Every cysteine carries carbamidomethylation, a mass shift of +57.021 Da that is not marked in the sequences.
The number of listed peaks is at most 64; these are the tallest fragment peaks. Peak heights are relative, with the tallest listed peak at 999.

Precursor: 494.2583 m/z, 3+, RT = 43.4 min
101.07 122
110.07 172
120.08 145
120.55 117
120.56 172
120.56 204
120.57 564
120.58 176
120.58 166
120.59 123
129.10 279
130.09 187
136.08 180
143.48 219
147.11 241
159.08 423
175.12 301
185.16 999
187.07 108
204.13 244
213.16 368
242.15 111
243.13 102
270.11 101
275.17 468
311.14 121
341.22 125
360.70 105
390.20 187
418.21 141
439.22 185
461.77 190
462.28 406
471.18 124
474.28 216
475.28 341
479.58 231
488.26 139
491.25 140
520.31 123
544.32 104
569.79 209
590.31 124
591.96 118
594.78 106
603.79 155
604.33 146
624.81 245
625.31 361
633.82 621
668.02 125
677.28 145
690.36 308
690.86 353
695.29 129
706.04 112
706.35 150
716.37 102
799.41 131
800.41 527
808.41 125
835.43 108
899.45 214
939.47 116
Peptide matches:
#1 VLQAQALELTDAGK and an aluminium ion in place of three protons (+23.958 Da), position not fixed by the fragments 0.90
Source protein: Mitotic chromosome and X-chromosome-associated protein mix-1 (mix-1, Q09591)
Matched peaks: 101.07 (imm Q), 129.10 (y1-H2O), 130.09 (y1-NH3), 147.11 (y1), 185.16 (a2), 204.13 (y2), 213.16 (b2), 275.17 (y3), 341.22 (b3), 390.20 (y4), 488.26 (precursor-H2O+++), 491.25 (y5), 604.33 (y6)

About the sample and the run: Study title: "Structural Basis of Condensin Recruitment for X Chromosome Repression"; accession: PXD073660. Sample from Caenorhabditis elegans. enzyme=trypsin. Instrument = Orbitrap Ascend.